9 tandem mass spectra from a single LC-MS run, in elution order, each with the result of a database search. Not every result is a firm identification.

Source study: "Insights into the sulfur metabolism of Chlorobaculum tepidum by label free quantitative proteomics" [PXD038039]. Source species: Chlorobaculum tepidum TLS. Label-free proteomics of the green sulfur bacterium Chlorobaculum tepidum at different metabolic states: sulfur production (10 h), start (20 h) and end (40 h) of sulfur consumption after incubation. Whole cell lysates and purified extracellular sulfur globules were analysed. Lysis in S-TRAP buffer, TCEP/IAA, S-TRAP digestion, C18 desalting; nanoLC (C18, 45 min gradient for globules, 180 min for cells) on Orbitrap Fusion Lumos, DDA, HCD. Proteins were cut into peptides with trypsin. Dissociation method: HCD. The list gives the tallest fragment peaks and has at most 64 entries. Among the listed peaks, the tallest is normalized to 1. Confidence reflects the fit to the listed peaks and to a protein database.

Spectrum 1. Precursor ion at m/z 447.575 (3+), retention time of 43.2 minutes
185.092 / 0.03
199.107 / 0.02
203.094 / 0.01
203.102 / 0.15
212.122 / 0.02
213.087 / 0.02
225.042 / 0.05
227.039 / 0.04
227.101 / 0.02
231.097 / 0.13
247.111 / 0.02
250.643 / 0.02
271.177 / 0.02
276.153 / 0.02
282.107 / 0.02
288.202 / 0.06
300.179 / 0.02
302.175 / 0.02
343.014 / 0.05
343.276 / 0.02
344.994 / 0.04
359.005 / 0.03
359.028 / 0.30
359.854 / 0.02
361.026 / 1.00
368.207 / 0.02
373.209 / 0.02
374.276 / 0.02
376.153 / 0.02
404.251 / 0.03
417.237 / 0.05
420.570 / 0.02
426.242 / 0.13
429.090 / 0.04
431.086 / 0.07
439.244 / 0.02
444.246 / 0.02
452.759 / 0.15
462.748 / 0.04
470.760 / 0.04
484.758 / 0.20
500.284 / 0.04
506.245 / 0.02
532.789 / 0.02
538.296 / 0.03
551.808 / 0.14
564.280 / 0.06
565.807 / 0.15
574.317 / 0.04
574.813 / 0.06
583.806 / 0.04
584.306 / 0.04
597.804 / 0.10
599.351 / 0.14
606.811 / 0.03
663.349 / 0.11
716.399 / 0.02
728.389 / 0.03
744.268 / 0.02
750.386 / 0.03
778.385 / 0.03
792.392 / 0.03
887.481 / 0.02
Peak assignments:
* 276.153 = y2
* 373.209 = y3
* 426.242 = precursor-CH4SO+++
* 462.748 = y8++
* 484.758 = b8++
* 584.306 = y5
* 597.804 = b10++
Assignment: M[+15.9949]LRPSRPNPEK (90%)
Theoretical neutral mass: 1339.7031 Da; Backbone bonds with an ion: 5 of 10; Organism: Chlorobaculum tepidum

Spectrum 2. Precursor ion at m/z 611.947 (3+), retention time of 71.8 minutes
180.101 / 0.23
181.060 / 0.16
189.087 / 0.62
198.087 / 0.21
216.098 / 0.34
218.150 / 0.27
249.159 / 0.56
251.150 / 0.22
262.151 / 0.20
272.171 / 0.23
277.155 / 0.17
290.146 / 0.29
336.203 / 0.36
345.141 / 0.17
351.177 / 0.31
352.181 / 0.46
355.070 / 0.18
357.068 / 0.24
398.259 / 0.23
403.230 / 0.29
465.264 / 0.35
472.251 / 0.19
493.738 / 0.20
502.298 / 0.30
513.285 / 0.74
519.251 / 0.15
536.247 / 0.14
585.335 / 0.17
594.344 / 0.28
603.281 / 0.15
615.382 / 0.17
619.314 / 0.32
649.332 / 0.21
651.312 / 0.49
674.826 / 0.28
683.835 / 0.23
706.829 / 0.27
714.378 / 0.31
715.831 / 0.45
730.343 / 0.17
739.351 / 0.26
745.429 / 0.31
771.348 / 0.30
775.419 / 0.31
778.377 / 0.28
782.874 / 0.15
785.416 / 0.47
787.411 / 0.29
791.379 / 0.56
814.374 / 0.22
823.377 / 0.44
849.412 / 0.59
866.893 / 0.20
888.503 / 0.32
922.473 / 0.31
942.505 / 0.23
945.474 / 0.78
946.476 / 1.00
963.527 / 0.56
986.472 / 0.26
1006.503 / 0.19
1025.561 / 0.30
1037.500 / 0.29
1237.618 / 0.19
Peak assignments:
* 189.087 = b2
* 290.146 = y2
* 345.141 = internal SQE
* 472.251 = y4-CH4SO
* 493.738 = y8++
* 536.247 = y4
* 585.335 = y5-CH4SO
* 619.314 = y11-CH4SO++
* 649.332 = y5
* 651.312 = y11++
* 683.835 = y12-CH4SO++
* 706.829 = y12-H2O++
* 714.378 = y6-CH4SO
* 715.831 = y12++
* 771.348 = y13-NH3++
* 778.377 = y6
* 785.416 = y7-CH4SO
* 791.379 = y14-CH4SO++
* 814.374 = y14-H2O++
* 823.377 = y14++
* 849.412 = y7
* 866.893 = y15++
* 922.473 = y8-CH4SO
* 986.472 = y8
* 1037.500 = y9-CH4SO
* 1237.618 = y11-CH4SO
Assignment: TSSQESLDHAELM[+15.9949]VDR (99%)
Theoretical neutral mass: 1832.8211 Da; Backbone bonds with an ion: 10 of 15; Organism: Chlorobaculum tepidum
Likely co-fragmented peptide: GTGNM[+15.9949]ELVLDR/2 at m/z 610.80, with b3 216.098, y3 403.230, y4 502.298, y5 615.382

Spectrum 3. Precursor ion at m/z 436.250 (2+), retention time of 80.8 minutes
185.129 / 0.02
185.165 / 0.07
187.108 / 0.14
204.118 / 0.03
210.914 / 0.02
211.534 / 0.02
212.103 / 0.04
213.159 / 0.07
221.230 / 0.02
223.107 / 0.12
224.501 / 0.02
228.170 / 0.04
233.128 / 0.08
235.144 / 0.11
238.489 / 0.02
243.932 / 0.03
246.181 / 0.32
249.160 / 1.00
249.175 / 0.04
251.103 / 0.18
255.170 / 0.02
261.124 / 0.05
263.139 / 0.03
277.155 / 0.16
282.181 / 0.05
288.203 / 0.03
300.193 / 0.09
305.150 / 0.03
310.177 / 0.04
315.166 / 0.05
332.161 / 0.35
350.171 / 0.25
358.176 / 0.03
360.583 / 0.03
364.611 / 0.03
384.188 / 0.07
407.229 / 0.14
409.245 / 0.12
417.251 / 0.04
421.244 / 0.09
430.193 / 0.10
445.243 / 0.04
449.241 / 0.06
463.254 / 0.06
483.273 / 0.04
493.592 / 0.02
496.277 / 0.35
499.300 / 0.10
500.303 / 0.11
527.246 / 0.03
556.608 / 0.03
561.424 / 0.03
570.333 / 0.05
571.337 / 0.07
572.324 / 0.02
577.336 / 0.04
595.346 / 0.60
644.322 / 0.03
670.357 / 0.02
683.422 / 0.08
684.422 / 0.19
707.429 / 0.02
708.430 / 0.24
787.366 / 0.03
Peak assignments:
* 185.165 = internal LV-CO
* 213.159 = internal LV
* 223.107 = internal SY-CO
* 228.170 = y2-H2O
* 235.144 = internal YV-CO
* 246.181 = y2
* 249.160 = a2
* 251.103 = internal SY
* 263.139 = internal YV
* 277.155 = b2
* 332.161 = internal VSY-H2O
* 350.171 = internal VSY
* 409.245 = y3
* 445.243 = b4-H2O
* 449.241 = internal VSYV
* 463.254 = b4
* 496.277 = y4
* 577.336 = y5-H2O
* 595.346 = y5
* 708.430 = y6
Assignment: YLVSYVK (99%)
Theoretical neutral mass: 870.4851 Da; Backbone bonds with an ion: 5 of 6; Organism: Chlorobaculum tepidum
Likely co-fragmented peptide: SVLAPNLR/2 at m/z 435.26, with b2 187.108, y2 288.203, b3 300.193, y4 499.300, y5 570.333, y6 683.422

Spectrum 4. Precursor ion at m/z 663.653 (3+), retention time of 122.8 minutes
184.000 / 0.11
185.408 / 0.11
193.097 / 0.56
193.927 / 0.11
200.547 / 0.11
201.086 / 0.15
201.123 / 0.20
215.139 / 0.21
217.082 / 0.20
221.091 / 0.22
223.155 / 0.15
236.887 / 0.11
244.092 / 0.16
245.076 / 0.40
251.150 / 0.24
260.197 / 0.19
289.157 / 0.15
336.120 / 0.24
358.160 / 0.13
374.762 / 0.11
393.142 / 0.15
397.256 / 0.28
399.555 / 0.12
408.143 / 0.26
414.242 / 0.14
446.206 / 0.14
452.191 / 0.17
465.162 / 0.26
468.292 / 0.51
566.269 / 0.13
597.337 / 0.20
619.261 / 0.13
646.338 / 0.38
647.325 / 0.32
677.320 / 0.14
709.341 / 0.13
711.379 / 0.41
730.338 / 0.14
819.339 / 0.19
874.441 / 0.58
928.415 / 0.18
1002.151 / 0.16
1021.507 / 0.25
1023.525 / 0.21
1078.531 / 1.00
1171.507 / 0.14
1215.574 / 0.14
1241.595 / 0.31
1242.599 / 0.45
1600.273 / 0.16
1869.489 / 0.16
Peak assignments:
* 260.197 = y2
* 336.120 = internal GYD
* 397.256 = y3
* 408.143 = internal YDE
* 452.191 = internal NEAH
* 465.162 = internal GYDE
* 468.292 = y4
* 597.337 = y5
* 711.379 = y6
* 730.338 = b7-H2O
* 874.441 = y7
* 1021.507 = y8
* 1078.531 = y9
* 1241.595 = y10
* 1242.599 = y10 M+1
Assignment: IGIGYDEYGFYNEAHLK (99%)
Theoretical neutral mass: 1987.9316 Da; Backbone bonds with an ion: 9 of 16; Organism: Chlorobaculum tepidum

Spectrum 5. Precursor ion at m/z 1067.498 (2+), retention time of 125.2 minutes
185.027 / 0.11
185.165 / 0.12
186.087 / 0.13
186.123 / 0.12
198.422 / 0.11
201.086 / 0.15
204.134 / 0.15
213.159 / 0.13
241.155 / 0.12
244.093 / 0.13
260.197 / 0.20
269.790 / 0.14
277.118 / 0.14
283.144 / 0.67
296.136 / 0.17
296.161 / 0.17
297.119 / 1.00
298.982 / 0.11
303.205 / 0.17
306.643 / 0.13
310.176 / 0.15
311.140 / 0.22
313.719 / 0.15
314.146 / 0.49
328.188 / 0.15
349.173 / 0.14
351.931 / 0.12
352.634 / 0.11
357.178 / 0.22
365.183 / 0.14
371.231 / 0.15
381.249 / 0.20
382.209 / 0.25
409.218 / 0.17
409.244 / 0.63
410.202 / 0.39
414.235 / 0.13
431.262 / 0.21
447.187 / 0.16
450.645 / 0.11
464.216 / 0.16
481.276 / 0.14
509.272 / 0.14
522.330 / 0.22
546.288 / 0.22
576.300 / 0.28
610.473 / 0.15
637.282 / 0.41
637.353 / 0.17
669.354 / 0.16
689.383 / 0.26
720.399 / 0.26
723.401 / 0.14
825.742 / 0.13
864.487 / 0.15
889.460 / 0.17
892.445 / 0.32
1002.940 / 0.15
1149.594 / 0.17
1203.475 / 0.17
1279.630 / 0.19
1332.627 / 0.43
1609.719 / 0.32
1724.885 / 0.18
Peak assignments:
* 260.197 = y2
* 297.119 = b3
* 371.231 = y3-H2O
* 382.209 = a4
* 410.202 = b4
* 481.276 = a5
* 509.272 = b5
Assignment: [-17.0265]-QGQLVTDDESGIGDM[+15.9949]TVELK (60%)
Likely co-fragmented peptide: YFEATDQNFQAEILNSDK/2 at m/z 1067.00, with b2 311.140, y3 349.173, y5 576.300, y6 689.383, y8 889.460

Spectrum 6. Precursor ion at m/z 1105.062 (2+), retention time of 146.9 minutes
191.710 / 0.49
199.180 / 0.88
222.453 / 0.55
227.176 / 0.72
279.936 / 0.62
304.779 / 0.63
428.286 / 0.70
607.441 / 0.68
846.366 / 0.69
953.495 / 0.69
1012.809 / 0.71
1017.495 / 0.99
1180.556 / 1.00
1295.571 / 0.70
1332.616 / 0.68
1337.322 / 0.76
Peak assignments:
* 199.180 = a2
* 227.176 = b2
* 428.286 = y4
* 953.495 = y9-CH4SO
* 1017.495 = y9
* 1180.556 = y10
* 1295.571 = y11
Assignment: LIQPTFITDYPEEM[+15.9949]SPLAK (90%)
Theoretical neutral mass: 2208.1024 Da; Backbone bonds with an ion: 5 of 18; Organism: Chlorobaculum tepidum

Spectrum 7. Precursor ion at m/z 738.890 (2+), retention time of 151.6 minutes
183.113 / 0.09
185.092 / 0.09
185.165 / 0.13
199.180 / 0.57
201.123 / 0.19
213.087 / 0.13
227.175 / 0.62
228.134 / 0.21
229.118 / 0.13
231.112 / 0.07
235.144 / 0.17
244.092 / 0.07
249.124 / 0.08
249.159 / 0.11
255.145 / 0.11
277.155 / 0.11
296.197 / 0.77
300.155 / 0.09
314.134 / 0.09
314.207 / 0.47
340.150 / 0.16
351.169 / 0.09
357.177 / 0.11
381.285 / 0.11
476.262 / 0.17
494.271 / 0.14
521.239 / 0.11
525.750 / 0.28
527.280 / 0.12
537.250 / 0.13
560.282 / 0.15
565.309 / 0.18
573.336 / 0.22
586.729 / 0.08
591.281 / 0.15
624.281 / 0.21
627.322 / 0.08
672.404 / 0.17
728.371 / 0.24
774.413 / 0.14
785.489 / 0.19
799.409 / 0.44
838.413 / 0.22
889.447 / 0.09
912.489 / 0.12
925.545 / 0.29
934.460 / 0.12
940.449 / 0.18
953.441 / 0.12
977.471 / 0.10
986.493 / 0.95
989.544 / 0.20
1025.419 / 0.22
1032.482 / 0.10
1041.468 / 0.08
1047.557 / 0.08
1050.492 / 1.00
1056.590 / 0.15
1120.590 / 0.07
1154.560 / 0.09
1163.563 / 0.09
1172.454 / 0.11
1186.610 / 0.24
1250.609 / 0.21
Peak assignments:
* 199.180 = a2
* 227.175 = b2
* 296.197 = b3-H2O
* 314.134 = internal PDT
* 314.207 = b3
* 351.169 = y3
* 525.750 = y9++
* 537.250 = y4
* 560.282 = y5-CH4SO
* 624.281 = y5
* 774.413 = y7-CH4SO
* 838.413 = y7
* 953.441 = y8
* 986.493 = y9-CH4SO
* 1032.482 = y9-H2O
* 1050.492 = y9
* 1186.610 = y11-CH4SO
* 1250.609 = y11
Assignment: LLSLPDTLSWGM[+15.9949]K (99%)
Theoretical neutral mass: 1475.7694 Da; Backbone bonds with an ion: 8 of 12; Organism: Chlorobaculum tepidum
Likely co-fragmented peptide: KFDDGEFDAM[+15.9949]MLAYAGVYR/3 at m/z 739.00, with y4 494.271, y5 565.309, y6 728.371, y7 799.409, y8 912.489, b9 1025.419, b10 1172.454

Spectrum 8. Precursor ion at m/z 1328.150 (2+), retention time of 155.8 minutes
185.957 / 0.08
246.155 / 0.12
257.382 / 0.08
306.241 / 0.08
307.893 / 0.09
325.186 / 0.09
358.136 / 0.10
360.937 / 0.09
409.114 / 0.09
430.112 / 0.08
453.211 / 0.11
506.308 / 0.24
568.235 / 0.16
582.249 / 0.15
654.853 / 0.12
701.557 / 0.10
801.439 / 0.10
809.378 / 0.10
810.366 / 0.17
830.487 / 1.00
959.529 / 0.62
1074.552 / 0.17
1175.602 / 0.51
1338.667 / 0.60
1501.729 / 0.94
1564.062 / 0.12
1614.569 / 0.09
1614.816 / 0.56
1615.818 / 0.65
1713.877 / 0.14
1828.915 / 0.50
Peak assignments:
* 246.155 = y2
* 325.186 = internal PQV
* 358.136 = internal NNE
* 453.211 = b4-H2O
* 506.308 = y4
* 582.249 = b5-H2O
* 809.378 = b7-H2O
* 810.366 = b7-NH3
* 830.487 = y7
* 959.529 = y8
* 1074.552 = y9
* 1175.602 = y10
* 1338.667 = y11
* 1501.729 = y12
* 1614.816 = y13
* 1615.818 = y13 M+1
* 1713.877 = y14
* 1828.915 = y15
Assignment: ELNNENIDVIYYTDEPQVFIAR (99%)
Theoretical neutral mass: 2654.2864 Da; Backbone bonds with an ion: 11 of 21; Organism: Chlorobaculum tepidum

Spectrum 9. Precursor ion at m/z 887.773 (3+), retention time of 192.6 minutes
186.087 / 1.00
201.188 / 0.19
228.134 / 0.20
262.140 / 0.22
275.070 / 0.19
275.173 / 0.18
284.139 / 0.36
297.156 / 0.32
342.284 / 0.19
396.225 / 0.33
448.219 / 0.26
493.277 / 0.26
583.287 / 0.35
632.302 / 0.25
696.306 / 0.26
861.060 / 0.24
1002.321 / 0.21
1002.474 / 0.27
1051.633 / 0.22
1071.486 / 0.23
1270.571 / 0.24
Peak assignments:
* 186.087 = b2
* 228.134 = internal NL
* 262.140 = y2
* 284.139 = internal PW
* 396.225 = b4
* 448.219 = y3
* 583.287 = internal PWAEV
* 632.302 = y5-CH4SO
* 696.306 = y5
* 1071.486 = y8
* 1270.571 = y10
Assignment: ANLPSPWAEVVGGLQADFLTM[+15.9949]WDK (90%)
Theoretical neutral mass: 2660.2945 Da; Backbone bonds with an ion: 7 of 23; Organism: Chlorobaculum tepidum